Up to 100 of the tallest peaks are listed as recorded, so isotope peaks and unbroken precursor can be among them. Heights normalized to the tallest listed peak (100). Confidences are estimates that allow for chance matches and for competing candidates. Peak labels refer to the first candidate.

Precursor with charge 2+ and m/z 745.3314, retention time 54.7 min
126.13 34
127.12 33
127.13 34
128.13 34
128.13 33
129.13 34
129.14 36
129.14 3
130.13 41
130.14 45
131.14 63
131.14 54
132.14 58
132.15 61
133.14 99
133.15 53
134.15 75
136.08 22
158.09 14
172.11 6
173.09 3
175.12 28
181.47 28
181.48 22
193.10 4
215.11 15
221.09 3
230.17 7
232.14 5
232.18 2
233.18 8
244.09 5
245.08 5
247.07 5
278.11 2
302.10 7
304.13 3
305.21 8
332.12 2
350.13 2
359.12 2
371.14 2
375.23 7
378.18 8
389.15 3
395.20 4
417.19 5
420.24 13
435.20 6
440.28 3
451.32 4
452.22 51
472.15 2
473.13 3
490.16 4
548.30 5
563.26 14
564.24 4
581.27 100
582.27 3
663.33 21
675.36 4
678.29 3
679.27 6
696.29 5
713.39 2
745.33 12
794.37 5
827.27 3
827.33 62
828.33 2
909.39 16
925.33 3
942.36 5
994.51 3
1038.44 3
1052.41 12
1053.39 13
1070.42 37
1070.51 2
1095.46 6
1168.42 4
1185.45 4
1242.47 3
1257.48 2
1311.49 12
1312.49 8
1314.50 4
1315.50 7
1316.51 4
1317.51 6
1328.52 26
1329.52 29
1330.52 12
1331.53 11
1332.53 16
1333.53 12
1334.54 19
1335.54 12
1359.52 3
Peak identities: tag reporter 126.13, tag reporter 127.12, tag reporter 127.13, tag reporter 128.13, tag reporter 128.13, tag reporter 129.13, tag reporter 129.14, tag reporter 129.14, tag reporter 130.13, tag reporter 130.14, tag reporter 131.14, tag reporter 131.14, tag reporter 132.14, tag reporter 132.15, tag reporter 133.14, tag reporter 133.15, tag reporter 134.15, imm(Y) 136.08, y1-NH3 158.09, y1 175.12, int GY-CO 193.10, y2-NH3 215.11, int GY 221.09, y2 232.14, int QD 244.09, int DE 245.08, int DM 247.07, int GYG 278.11, int DEG 302.10, cleaved tag 305.21, int EGY-H2O 332.12, int EGY 350.13, y3-NH3 378.18, y3 395.20, b1 420.24, y4-NH3 435.20, y4 452.22, int QDMD 490.16, b2 548.30, y5-H2O 563.26, y5-NH3 564.24, y5 581.27, y5 iso1 582.27, b3 663.33, y6-H2O 678.29, y6-NH3 679.27, y6 696.29, prec(2+) 745.33, b4 794.37, y7 827.33, y7 iso1 828.33, b5 909.39, y8-NH3 925.33, y8 942.36, b6 1038.44, y9-H2O 1052.41, y9-NH3 1053.39, y9 1070.42, b7 1095.46
Leading candidate: [+304.2071]-DQDMDEGYGR (prob. 99%)
PTMs: a TMTpro tag on the N-terminus | Calculated mass: 1488.6476 Da | Precursor error: +0.5 ppm | Bonds covered: 9 of 9 | Source protein: YLP motif-containing protein 1 (Ylpm1, D3YWX2) | Protein positions: 1266-1275 | Organism: Mus musculus | Precursor neutral mass: 1488.648 Da | Residues the ladder does not order: none

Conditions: Species in the dataset: Homo sapiens and Mus musculus. Conditions of this sample: run type: fraction series; material: hippocampus; tmt channels: wild type and Crbn knockout mice (4 each); fraction: 14. The peptides result from digestion with trypsin. Instrument: Orbitrap Eclipse; fragmentation: HCD.